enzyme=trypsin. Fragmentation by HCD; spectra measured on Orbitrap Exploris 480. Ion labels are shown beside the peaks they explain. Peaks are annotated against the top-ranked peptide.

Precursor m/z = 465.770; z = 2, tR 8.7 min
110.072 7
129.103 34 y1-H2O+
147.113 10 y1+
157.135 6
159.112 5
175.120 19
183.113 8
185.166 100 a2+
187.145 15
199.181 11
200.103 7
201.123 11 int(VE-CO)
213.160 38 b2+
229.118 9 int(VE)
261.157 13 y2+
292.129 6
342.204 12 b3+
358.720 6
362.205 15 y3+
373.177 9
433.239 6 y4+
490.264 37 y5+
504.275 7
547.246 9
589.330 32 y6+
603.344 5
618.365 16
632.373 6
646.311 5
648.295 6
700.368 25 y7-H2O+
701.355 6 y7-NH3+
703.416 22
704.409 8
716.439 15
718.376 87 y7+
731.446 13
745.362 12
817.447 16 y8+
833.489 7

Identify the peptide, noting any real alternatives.
LVEVGATNK (near certain, 99%)

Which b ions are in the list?
b2 and b3.

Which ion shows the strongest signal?
The ion a2+ accounts for m/z 185.166: the first 2 residues (LV), charge 1+, minus CO.